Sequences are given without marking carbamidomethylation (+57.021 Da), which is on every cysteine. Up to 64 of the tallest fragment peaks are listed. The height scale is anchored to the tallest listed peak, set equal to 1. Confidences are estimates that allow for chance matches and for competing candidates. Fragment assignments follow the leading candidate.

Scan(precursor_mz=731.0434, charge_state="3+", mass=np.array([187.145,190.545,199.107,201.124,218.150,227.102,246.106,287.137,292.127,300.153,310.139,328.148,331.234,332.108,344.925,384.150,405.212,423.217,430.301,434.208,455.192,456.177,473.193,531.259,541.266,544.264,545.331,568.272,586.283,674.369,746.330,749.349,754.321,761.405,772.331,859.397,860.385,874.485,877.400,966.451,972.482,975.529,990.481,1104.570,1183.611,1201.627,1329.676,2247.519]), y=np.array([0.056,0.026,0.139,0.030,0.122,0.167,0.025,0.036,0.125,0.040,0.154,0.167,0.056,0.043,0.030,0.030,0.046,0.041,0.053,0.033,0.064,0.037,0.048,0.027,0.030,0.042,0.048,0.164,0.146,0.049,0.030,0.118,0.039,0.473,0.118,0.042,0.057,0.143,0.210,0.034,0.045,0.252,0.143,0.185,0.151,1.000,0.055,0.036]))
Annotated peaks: 199.107 internal PE-CO | 201.124 y2-NH3 | 218.150 y2 | 227.102 internal PE | 287.137 b4 | 292.127 internal YQ | 300.153 internal ADL | 310.139 internal PET-H2O | 328.148 internal PET | 331.234 y3 | 332.108 internal SED | 405.212 internal LYQ | 430.301 y4 | 455.192 b6-H2O | 473.193 b6 | 545.331 y5 | 568.272 b7-H2O | 586.283 b7 | 674.369 y6 | 749.349 b8 | 761.405 y7 | 859.397 b9-H2O | 860.385 b9-NH3 | 874.485 y8 | 877.400 b9 | 972.482 b10-H2O | 975.529 y9 | 990.481 b10 | 1104.570 y10 | 1183.611 y11-H2O | 1201.627 y11
Proposed sequence: AGGTADLYQIPETLSEDVLAK (prob. 99%)
Modifications: none
Intensity explained: 87%
Bond coverage: 15 of 20
Protein match: Flavodoxin-like domain-containing protein (BJF96_g1136, A0A2J8F6T8)
Organism: Verticillium dahliae
Order not shown by the fragments: A1-T4, A5-D6, A20-K21

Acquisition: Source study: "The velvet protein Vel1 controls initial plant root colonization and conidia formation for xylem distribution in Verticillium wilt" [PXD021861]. Organism(s): Verticillium dahliae JR2. The sample: strain: JR2; material: mycelium; medium: potato dextrose medium; time: 72 h growth; extract: GFP-Trap affinity pull-down. The proteins were cleaved with trypsin. Recorded on Q Exactive HF. Peaks come from MaxQuant's processed lists, in which most multiply charged fragments are given as 1+.